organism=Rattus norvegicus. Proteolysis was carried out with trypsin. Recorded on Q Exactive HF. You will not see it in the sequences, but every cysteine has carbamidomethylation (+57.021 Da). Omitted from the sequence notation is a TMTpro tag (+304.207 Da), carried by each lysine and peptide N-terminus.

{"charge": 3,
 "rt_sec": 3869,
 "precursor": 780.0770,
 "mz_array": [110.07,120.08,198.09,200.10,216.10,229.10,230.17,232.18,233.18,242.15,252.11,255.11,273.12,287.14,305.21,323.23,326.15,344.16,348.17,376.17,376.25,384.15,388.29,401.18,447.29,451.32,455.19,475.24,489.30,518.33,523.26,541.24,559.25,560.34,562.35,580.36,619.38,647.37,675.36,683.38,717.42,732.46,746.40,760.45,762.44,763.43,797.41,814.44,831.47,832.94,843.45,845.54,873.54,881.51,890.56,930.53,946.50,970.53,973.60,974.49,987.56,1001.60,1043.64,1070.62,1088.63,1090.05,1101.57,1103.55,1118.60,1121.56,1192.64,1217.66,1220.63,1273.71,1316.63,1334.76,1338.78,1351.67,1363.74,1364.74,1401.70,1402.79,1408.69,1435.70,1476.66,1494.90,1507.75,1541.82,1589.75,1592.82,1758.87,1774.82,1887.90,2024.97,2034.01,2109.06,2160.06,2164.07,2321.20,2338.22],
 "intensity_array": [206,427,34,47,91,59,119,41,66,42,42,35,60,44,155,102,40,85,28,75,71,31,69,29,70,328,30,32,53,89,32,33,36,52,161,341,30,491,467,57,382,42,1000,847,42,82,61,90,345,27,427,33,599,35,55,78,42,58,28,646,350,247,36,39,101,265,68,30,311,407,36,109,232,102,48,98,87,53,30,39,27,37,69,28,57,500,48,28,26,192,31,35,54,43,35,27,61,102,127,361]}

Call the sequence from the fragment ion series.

The neutral mass calculated from the precursor m/z 780.0770 and charge 3+ is 2337.209 Da.

In the y series, reading runs from the C-terminus and begins at water plus a proton (19.018):
y1 451.32: +432.30 = K(+304.21)
y2 580.36: +129.04 = E
y3 717.42: +137.06 = H
y4 831.47: +114.05 = N
y5 930.53: +99.06 = V
y6 987.56: +57.03 = G
y7 1118.60: +131.04 = M
y8 1217.66: +99.06 = V
y9 1364.74: +147.08 = F
y11 1592.82: +228.08 = maybe M + P, or N + N; order not shown
Step from the final y ion to the whole peptide (MH+): 745.40 = residues left unassigned

b ladder, read from the N-terminal end, beginning with a proton (1.007):
b2 489.30: +488.29 = maybe P + S, after taking off the terminal +304.21; order not shown
b3 560.34: +71.04 = A
b4 675.36: +115.02 = D
b5 746.40: +71.04 = A
b6 843.45: +97.05 = P
b7 974.49: +131.04 = M
b8 1121.56: +147.07 = F
b9 1220.63: +99.07 = V
b10 1351.67: +131.04 = M
b11 1408.69: +57.02 = G
b12 1507.75: +99.06 = V
b14 1758.87: +251.12 = maybe H + N; order not shown
b15 1887.90: +129.03 = E
Taking water and the last b ion from MH+ leaves 432.31 = K(+304.21)

Putting the steps together: [gap 488.29]ADAPMFVMGVNHEK. This is not a full sequence.

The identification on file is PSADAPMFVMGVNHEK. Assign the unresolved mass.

The gap of 488.29 is [TMTpro]-PS, calculated 488.292.
Whole peptide: calculated 2337.211 Da, measured 2337.209.

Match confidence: very high, 99%
Identified fragments: imm H (110.07), imm F (120.08), PM internal (229.10), NH internal (252.11), whole tag (305.21), PMF internal (376.17), y1 (451.32), PMFV internal (475.24), b2 (489.30), b3 (560.34), y2-H2O (562.35), y2 (580.36), a4 (647.37), b4 (675.36), y3 (717.42), b5 (746.40), y4-NH3 (814.44), y4 (831.47), b6 (843.45), y5 (930.53), a7 (946.50), y6-NH3 (970.53), b7 (974.49), y6 (987.56), y7-NH3 (1101.57), b8-H2O (1103.55), y7 (1118.60), b8 (1121.56), a9 (1192.64), y8 (1217.66), b9 (1220.63), b10 (1351.67), y9 (1364.74), b11 (1408.69), b12 (1507.75), y11 (1592.82), b14 (1758.87), b15 (1887.90), precursor (2338.22)